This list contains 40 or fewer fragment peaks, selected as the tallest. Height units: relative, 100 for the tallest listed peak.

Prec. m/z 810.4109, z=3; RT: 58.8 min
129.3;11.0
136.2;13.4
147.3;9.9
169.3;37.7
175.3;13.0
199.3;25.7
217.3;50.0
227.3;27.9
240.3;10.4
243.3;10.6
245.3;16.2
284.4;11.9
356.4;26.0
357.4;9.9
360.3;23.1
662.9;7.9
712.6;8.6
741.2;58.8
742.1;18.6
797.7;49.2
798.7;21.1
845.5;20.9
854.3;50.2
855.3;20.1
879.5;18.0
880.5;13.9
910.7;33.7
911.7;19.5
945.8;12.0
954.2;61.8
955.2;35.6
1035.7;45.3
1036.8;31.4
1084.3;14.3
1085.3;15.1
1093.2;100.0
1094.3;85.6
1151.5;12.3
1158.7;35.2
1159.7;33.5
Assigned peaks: 175.3 = y1 | 845.5 = y6 | 662.9 = y10++ | 712.6 = y11++ | 741.2 = y12++ | 797.7 = y13++ | 854.3 = y14++ | 910.7 = y15++ | 954.2 = y16++ | 1035.7 = y17++ | 1093.2 = y18++ | 1158.7 = y19++ | 245.3 = b2 | 360.3 = b3 | 1084.3 = y18-H2O++ | 227.3 = b2-H2O | 217.3 = a2 | 136.2 = Imm-Y
Peptide candidates: {"IMDYSLLLGVHNIDQQERER": "99%"}
PTMs: none
Chemical formula: C104H169N31O34S
Theoretical neutral mass: 2428.2169 Da
Precursor mass error: -2.5 ppm
Bonds covered: 12 of 19
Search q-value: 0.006
Source protein: Phosphatidylinositol 4-phosphate 5-kinase type-1 gamma (Pip5k1c, O70161)
Protein positions: 314-333
Organism: Mus musculus
Neutral mass: 2428.211 Da
Order not fixed by the main ion series: H11-D14, Q15-E19

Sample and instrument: The sample originates from Mus musculus. Recorded for this sample: strain: Swiss; material: brain synaptic membrane fraction; time: postnatal day 15; extract: immunoprecipitation, on-bead tryptic digest. Protease: trypsin. Acquisition: HCD on Orbitrap Fusion Lumos. Low-resolution MS/MS; allow 0.5 m/z on fragment masses.